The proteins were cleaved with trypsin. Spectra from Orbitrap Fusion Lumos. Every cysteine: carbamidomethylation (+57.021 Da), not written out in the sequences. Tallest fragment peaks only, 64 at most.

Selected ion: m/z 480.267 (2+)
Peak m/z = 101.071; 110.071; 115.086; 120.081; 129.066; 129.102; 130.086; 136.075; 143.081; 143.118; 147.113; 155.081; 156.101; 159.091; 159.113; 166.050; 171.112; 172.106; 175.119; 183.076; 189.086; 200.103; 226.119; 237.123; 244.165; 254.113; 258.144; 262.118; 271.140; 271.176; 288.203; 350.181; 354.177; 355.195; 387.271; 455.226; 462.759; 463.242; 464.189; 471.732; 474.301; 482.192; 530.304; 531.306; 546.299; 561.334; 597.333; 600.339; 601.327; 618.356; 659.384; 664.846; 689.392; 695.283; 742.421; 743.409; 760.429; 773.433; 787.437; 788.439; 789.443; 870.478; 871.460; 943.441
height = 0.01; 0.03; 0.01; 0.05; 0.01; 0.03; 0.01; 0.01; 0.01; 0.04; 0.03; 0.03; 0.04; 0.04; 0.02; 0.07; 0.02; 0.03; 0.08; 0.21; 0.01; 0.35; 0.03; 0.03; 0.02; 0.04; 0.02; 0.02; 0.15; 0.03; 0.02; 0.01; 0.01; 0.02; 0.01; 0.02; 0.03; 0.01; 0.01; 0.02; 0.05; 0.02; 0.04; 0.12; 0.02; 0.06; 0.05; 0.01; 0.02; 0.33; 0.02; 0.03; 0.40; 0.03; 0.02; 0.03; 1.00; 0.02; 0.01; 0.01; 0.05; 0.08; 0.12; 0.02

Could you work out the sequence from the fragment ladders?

Converting the precursor at m/z 480.267 (2+) to neutral mass gives 958.519 Da.

For the y series, read from the C-terminus and start from water plus a proton (19.018):
y1 175.119: +156.101 = R
y2 288.203: +113.084 = L/I
y3 387.271: +99.068 = V
y4 474.301: +87.030 = S
y5 561.334: +87.033 = S
y6 618.356: +57.022 = G
y7 689.392: +71.036 = A
y8 760.429: +71.037 = A
Delta (MH+ - last y): 199.10 = a gap that fits A + Q (order open)

b ions, from the N-terminus, starting at a proton (1.007):
b2 200.103: +199.096 = a gap that fits A + Q (order open)
b3 271.140: +71.037 = A

The steps fix [199.096]AAGSSVLR, where a mass stands for residues that they leave open. L is written for L/I.

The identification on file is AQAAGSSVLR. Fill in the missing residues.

The gap of 199.096 is AQ, calculated 199.096.
Total: 958.520 Da calculated, 958.519 Da from the precursor.

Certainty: confident
Peak annotations: {"101.071": "imm Q", "115.086": "int. AA-CO", "129.066": "int. AG", "143.081": "int. AA", "172.106": "a2", "175.119": "y1", "183.076": "b2-NH3", "200.103": "b2", "254.113": "b3-NH3", "271.140": "b3", "271.176": "y2-NH3", "288.203": "y2", "387.271": "y3", "474.301": "y4", "561.334": "y5", "600.339": "y6-H2O", "601.327": "y6-NH3", "618.356": "y6", "689.392": "y7", "742.421": "y8-H2O", "743.409": "y8-NH3", "760.429": "y8", "870.478": "y9-H2O", "871.460": "y9-NH3"}